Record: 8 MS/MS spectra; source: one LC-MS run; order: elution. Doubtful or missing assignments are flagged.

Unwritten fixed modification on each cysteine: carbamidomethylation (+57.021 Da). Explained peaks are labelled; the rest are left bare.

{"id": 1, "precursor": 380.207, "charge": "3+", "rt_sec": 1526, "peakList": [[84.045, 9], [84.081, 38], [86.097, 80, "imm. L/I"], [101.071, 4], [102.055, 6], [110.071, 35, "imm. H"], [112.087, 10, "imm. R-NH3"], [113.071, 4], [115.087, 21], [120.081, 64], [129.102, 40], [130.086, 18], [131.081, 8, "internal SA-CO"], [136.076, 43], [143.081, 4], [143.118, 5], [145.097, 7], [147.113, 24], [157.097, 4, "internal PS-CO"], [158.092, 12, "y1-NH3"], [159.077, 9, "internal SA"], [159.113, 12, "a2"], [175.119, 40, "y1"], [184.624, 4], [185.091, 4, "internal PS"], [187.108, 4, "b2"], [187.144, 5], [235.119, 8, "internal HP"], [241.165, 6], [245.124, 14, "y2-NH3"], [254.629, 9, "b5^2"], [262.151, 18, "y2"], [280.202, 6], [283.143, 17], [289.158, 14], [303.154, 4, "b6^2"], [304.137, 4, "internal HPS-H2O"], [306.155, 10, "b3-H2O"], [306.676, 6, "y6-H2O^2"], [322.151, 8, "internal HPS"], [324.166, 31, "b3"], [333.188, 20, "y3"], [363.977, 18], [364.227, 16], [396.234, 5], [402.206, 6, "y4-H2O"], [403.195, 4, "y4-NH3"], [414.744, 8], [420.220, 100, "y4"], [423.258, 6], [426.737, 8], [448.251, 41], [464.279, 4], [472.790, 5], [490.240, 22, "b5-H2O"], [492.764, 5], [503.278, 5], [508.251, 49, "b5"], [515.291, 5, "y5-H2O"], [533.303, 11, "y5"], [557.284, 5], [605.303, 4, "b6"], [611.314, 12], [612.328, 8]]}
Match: SVHPSPLSASR isolated at M+1
Estimated probability: 0.99
PTMs: none

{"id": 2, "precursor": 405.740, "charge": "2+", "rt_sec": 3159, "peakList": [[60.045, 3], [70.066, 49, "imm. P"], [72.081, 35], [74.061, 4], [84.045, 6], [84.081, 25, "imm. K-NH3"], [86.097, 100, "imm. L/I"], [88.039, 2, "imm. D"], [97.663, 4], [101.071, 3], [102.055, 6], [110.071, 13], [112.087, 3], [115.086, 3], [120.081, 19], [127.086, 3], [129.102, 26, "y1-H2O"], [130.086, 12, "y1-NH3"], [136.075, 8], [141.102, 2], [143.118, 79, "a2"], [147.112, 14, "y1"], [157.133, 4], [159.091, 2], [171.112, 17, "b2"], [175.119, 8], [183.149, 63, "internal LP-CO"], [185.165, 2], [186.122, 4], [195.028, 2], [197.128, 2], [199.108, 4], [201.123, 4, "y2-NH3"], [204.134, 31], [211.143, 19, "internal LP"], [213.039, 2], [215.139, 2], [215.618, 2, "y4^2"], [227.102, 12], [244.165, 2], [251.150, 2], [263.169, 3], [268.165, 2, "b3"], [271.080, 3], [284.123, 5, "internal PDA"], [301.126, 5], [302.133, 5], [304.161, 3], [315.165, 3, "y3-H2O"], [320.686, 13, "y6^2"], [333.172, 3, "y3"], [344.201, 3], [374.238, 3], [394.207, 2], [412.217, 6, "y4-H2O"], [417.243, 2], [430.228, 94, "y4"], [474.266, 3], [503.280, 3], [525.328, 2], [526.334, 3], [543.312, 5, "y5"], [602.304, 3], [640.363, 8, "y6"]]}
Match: GLPLPDAK
Estimated probability: 0.65

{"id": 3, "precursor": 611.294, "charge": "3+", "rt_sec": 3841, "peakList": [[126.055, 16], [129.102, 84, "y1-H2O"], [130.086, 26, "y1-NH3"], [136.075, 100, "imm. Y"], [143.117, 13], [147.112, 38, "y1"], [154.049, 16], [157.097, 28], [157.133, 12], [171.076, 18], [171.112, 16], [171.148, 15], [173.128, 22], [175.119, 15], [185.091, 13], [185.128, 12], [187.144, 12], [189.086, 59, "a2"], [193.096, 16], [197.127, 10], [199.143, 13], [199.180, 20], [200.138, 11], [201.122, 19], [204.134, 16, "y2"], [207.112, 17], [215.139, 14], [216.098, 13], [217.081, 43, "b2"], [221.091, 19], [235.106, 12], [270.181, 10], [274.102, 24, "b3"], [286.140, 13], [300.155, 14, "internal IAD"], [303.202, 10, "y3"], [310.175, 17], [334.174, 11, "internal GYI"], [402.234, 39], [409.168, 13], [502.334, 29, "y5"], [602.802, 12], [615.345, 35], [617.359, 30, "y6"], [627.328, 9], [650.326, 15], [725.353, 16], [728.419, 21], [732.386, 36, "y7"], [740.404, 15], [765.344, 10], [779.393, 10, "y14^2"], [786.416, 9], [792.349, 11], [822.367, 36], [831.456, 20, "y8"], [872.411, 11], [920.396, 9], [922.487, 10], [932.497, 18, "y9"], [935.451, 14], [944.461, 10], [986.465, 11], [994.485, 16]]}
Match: SEGYIADYTVDDAKVGK isolated at M+1
Estimated probability: 0.99
PTMs: none

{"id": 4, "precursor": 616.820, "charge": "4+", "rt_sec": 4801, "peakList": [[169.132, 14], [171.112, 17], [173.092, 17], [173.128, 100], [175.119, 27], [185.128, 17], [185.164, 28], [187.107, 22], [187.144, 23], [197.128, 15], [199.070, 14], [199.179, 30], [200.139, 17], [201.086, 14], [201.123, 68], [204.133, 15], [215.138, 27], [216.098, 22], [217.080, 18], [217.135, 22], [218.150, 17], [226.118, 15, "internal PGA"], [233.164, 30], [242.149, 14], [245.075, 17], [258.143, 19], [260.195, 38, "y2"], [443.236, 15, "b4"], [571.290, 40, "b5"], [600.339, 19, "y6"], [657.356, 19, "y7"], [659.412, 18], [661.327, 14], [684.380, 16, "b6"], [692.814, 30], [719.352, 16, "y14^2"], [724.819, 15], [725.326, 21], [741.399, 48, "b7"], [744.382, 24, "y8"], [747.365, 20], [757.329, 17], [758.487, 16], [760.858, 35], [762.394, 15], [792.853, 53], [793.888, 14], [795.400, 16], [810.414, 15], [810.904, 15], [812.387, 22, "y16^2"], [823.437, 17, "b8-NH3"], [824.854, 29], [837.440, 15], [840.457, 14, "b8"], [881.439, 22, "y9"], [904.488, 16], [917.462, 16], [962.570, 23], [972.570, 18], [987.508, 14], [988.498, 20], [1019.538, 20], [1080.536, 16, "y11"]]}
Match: SRAQQLGVSVDELAQHSGPGADLK isolated at M+1
Estimated probability: 0.99
PTMs: none

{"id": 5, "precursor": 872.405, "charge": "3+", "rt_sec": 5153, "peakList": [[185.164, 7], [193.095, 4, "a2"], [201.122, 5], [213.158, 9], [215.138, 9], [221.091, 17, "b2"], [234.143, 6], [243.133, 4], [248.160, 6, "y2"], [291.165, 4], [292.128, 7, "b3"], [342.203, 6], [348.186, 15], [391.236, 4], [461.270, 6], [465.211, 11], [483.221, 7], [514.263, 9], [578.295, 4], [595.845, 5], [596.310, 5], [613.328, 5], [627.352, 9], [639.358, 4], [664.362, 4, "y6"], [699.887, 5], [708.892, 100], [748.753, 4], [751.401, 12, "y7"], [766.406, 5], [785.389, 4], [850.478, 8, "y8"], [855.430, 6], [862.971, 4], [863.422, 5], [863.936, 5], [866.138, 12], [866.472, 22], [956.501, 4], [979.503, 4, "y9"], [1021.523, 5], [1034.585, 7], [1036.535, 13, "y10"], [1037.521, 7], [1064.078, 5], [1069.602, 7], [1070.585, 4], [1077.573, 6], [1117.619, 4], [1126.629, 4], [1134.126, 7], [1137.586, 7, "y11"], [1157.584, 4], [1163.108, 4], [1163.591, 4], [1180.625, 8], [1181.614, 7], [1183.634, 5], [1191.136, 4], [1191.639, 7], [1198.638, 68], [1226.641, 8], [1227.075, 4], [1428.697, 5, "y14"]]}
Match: YGAQDVSVHDN(+0.98)GAYTGEVSTAMLTK
Estimated probability: 0.70
Not ruled out: YGAQDVSVHDNGAYTGEVSTAMLTK isolated at M+1 (0.15)

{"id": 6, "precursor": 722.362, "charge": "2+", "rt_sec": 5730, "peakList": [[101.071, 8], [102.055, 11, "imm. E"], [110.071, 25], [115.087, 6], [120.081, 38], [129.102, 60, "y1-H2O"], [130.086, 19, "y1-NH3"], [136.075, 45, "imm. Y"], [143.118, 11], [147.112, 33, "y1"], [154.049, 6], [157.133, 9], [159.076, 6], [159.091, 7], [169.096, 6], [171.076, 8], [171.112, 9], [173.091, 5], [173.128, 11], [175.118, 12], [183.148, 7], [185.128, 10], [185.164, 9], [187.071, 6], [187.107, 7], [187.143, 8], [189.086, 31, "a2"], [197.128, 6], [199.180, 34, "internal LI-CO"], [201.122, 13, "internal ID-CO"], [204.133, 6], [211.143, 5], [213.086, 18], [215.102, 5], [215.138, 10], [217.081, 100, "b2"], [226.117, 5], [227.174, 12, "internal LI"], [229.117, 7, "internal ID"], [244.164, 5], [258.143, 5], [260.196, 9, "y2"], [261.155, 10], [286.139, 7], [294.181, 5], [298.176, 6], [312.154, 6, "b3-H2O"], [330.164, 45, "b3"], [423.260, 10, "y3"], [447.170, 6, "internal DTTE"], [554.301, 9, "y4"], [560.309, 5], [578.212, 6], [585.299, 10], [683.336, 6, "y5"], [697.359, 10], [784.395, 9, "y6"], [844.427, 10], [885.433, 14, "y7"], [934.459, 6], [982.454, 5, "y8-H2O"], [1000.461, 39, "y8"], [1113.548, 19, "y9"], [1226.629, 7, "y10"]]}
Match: SELIDTTEMYLK isolated at M+1
Estimated probability: 0.99
PTMs: none

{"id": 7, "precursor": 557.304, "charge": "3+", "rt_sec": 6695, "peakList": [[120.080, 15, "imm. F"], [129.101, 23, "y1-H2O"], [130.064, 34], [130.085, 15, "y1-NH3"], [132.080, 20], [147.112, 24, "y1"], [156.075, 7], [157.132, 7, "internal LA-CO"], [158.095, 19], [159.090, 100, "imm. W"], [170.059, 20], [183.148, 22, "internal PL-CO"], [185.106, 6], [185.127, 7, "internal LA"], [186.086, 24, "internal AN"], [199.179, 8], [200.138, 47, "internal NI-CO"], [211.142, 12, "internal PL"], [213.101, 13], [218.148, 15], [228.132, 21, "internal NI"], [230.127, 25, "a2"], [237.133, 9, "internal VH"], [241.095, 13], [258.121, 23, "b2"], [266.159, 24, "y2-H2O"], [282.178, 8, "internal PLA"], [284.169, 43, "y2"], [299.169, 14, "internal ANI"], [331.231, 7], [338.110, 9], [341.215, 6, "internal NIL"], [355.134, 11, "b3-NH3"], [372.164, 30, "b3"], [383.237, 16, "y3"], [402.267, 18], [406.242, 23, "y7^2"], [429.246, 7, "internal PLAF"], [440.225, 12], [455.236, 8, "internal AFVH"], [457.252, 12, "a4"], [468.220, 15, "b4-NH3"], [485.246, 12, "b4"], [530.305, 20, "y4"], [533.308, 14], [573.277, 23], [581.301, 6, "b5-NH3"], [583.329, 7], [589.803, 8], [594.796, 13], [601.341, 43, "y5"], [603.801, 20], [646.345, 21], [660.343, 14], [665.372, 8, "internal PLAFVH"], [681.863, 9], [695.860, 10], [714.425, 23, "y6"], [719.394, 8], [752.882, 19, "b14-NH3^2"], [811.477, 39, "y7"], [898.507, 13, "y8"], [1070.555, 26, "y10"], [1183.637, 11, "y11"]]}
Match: WANILGDSPLAFVHK isolated at M+2
Estimated probability: 0.99
PTMs: none

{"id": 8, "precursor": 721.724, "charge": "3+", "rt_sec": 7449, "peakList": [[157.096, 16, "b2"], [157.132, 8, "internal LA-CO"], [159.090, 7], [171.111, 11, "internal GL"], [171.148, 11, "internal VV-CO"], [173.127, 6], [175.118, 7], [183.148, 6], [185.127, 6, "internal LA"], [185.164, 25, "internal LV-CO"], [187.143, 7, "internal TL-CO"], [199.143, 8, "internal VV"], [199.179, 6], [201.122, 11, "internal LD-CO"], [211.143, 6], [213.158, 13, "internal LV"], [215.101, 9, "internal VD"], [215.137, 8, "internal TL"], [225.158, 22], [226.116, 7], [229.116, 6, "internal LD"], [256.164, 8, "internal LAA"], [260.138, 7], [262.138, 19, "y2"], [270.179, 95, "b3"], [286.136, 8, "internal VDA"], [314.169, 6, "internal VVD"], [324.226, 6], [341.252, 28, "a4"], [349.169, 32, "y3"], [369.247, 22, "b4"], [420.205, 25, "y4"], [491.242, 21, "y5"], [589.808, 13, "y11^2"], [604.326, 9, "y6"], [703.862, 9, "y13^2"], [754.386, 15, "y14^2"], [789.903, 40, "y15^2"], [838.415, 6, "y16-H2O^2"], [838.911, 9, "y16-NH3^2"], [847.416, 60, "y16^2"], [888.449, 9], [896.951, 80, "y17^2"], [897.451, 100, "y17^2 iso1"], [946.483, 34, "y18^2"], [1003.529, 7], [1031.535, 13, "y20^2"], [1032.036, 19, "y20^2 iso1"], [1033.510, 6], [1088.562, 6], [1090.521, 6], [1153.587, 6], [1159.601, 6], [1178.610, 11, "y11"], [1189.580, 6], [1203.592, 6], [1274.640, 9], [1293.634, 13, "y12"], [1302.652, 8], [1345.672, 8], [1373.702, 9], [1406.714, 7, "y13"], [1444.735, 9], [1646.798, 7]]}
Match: VGLVVDATLDAAREFLAASDK isolated at M+2
Estimated probability: 0.99
PTMs: none

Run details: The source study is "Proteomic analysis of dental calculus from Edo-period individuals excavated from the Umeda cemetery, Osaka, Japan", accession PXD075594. Calculus (<10 mg) decalcified with EDTA (Tryps-IN protocol); EDTA supernatant and washed pellet fractions digested with trypsin and Lys-C, C18 StageTip cleanup; LC-MS/MS on Orbitrap Q Exactive Plus. Conditions of this sample: organism: Homo sapiens; material: dental calculus (archaeological). Proteins were cut into peptides with trypsin. Tandem mass spectra were obtained on Q Exactive Plus by means of HCD fragmentation.